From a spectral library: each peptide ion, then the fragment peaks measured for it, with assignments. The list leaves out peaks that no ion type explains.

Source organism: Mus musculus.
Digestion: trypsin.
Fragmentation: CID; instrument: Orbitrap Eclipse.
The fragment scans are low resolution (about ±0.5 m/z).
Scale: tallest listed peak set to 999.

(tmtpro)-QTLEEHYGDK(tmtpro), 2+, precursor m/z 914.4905
(433.13, 207) <b1>
(451.29, 816) <y1>
(534.40, 182) <b2>
(566.15, 120) <y2>
(619.37, 108) <a3>
(623.38, 343) <y3>
(647.59, 408) <b3>
(776.30, 277) <b4>
(786.34, 459) <y4>
(887.39, 94) <b5-18>
(923.39, 245) <y5>
(924.39, 128) <y5+i>
(1042.54, 619) <b6>
(1052.49, 271) <y6>
(1181.62, 309) <y7>
(1205.78, 409) <b7>
(1294.56, 182) <y8>
(1377.70, 999) <b9>
(1395.67, 220) <y9>
Confidence: firm

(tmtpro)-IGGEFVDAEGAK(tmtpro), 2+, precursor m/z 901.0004
(418.24, 221) <b1>
(451.32, 372) <y1>
(522.36, 105) <y2>
(532.28, 116) <b3>
(579.36, 504) <y3>
(661.36, 245) <b4>
(708.41, 131) <y4>
(779.43, 999) <y5>
(891.94, 131) <p-18^2>
(993.53, 163) <y7>
(1093.54, 103) <b8>
(1140.50, 227) <y8>
(1222.66, 437) <b9>
(1223.65, 123) <b9+i>
(1326.64, 137) <y10>
(1350.64, 472) <b11>
(1383.76, 587) <y11>
Confidence: firm